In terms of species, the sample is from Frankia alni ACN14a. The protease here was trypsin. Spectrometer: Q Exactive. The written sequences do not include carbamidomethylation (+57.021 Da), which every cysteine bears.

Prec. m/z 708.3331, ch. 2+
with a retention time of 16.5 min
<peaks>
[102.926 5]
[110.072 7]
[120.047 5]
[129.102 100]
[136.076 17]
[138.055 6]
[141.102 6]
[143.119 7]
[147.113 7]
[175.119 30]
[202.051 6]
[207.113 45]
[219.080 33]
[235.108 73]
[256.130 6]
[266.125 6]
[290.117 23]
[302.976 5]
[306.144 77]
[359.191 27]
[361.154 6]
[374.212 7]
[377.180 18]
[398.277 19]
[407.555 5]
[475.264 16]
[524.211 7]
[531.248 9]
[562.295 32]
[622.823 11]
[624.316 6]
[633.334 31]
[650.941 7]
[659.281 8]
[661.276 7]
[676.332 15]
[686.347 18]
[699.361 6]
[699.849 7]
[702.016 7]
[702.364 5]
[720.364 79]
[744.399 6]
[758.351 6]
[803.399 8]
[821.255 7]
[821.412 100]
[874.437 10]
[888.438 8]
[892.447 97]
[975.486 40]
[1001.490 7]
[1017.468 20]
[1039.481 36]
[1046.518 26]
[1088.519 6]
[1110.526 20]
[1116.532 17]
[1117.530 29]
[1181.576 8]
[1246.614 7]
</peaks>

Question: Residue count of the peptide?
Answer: The peptide has 15 residues.

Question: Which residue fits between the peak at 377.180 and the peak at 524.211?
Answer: It works out to 147.031, which fits methionine (M) with oxidation (residue mass 147.035).

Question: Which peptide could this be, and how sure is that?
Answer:
1. AYAAM[+15.9949]ATSASTGAAR [almost certain, 99%]

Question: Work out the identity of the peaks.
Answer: immonium Y at 136.076 | y1 at 175.119 | a2 at 207.113 | internal AM[+15.9949] at 219.080 | b2 at 235.108 | internal AAM[+15.9949] at 290.117 | b3 at 306.144 | internal AAM[+15.9949]A at 361.154 | y4 at 374.212 | b4 at 377.180 | y5 at 475.264 | b5 at 524.211 | y6 at 562.295 | y7 at 633.334 | precursor-CH4SO++ at 676.332 | y8-H2O at 702.364 | y8 at 720.364 | y9-H2O at 803.399 | y9 at 821.412 | y10-H2O at 874.437 | y10 at 892.447 | y11-CH4SO at 975.486 | y11 at 1039.481 | y12-CH4SO at 1046.518 | y12 at 1110.526 | y13 at 1181.576
Probably mixed in: GLKVETYHQPDK/2 at m/z 707.87, with y1 at 147.113 | y3 at 359.191 | b4 at 398.277 | y8 at 1017.468 | y9 at 1116.532